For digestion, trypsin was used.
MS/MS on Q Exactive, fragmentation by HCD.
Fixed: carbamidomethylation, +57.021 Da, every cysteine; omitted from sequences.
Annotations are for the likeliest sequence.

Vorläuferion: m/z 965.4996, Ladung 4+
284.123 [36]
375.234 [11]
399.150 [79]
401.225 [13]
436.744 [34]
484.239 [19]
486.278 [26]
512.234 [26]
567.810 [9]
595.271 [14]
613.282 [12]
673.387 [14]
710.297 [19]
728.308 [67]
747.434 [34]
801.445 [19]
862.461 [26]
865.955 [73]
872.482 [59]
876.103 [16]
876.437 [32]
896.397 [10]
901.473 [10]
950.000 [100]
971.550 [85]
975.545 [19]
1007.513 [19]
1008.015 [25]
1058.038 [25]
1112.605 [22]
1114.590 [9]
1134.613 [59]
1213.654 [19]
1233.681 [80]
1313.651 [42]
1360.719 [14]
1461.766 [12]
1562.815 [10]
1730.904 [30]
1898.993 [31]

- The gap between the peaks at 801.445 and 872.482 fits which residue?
  The observed gap, 71.037, agrees with the residue mass of alanine (A), 71.037.

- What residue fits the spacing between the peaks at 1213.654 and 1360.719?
  The residue matching the gap of 147.065 is phenylalanine (F), residue mass 147.068.

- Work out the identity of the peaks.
  375.234 = y3; 747.434 = y7; 862.461 = y8; 975.545 = y9; 1112.605 = y10; 1213.654 = y11; 1360.719 = y12; 1461.766 = y13; 1562.815 = y14; 1730.904 = y16; 865.955 = y16^2+; 901.473 = y17^2+; 1898.993 = y18; 950.000 = y18^2+; 1007.513 = y19^2+; 1058.038 = y20^2+; 1114.590 = y21^2+; 1313.651 = y25^2+; 876.103 = y25^3+; 673.387 = b7; 801.445 = b8; 401.225 = b8^2+; 872.482 = b9; 436.744 = b9^2+; 971.550 = b10; 486.278 = b10^2+; 1134.613 = b11; 567.810 = b11^2+; 1233.681 = b12; 284.123 = int. PAD; 399.150 = int. PADD; 512.234 = int. PADDL; 613.282 = int. PADDLT; 876.437 = y25^3+ isotope; 1008.015 = y19^2+ isotope

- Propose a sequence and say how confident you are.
  - KGSITSVQAVYVPADDLTDPAPATTFTHLDATTVLSR | 0.99

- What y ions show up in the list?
  y3, y7, y8, y9, y10, y11, y12, y13, y14, y16, y17, y18, y19, y20, y21 and y25.

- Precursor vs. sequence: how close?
  Calculated m/z: 965.4995; error: +0.2 ppm.

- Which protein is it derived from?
  ATP synthase subunit beta (atpD, A3DIM9, Acetivibrio thermocellus), residues 292 to 328.

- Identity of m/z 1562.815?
  m/z: 1562.815 | Ion: y14 | Description: the last 14 residues (TTFTHLDATTVLSR), charge 1+